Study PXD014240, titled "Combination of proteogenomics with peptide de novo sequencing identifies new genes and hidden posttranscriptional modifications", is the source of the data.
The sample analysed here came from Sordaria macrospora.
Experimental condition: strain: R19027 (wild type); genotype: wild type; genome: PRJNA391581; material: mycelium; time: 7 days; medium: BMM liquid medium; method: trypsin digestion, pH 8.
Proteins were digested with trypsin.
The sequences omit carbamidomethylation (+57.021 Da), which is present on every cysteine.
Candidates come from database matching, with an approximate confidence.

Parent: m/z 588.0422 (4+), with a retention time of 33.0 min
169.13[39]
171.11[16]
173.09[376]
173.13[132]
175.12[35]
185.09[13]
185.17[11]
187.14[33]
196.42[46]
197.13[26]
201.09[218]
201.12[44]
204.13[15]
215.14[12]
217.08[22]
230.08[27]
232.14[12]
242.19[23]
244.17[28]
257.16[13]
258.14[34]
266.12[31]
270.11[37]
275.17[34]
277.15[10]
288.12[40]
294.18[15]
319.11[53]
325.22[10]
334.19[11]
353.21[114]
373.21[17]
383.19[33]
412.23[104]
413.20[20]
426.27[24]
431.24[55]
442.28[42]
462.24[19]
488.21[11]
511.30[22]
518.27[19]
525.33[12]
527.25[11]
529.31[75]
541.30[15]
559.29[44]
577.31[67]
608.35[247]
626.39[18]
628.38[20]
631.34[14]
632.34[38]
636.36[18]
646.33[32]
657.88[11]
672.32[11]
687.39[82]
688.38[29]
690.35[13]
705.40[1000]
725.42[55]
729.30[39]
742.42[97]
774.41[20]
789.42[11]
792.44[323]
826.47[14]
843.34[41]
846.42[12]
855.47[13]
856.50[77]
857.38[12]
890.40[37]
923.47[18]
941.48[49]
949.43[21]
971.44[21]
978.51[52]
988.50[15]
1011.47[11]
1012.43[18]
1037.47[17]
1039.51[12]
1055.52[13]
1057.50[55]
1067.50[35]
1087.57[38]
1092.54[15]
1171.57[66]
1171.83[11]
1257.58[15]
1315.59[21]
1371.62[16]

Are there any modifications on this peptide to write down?
No modification to report.

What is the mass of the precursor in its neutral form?
It is 2348.140 Da, since (m/z − 1.00728) × 4 gives that value.

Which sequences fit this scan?
AESLKPVTDNSDNWSPPVHQK
Match probability: 0.99
Lower-ranked matches: -

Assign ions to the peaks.
169.13 = int PV-CO, 173.09 = a2, 185.09 = int SP, 197.13 = int PV, 201.09 = b2, 217.08 = int ES, 230.08 = int DN, 242.19 = int LK, 257.16 = y2-H2O, 258.14 = y2-NH3, 266.12 = int HQ, 270.11 = b3-H2O, 275.17 = y2, 288.12 = b3, 294.18 = int PPV, 325.22 = int KPV, 334.19 = int PVH, 353.21 = y6^2, 383.19 = b4-H2O, 412.23 = y3, 413.20 = int PVTD, 426.27 = int SLKP, 431.24 = int PPVH, 462.24 = b9-H2O^2, 511.30 = y4, 527.25 = int PVTDN, 559.29 = int PPVHQ, 608.35 = y5, 688.38 = y6-NH3, 705.40 = y6, 725.42 = b7, 792.44 = y7, 826.47 = b8, 941.48 = b9, 978.51 = y8, 1055.52 = b10, 1257.58 = b12, 1371.62 = b13

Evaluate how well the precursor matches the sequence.
The m/z should be 588.0422 in theory, so the error is 0.0 ppm.

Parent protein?
cAMP-dependent protein kinase regulatory subunit (SMACR_03233, A0A8S9A2G6), residues 92 to 112 (other genes whose proteins hold it: 1).

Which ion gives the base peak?
What appears at m/z 705.40 is y6, namely the last 6 residues (PPVHQK), charge 1+.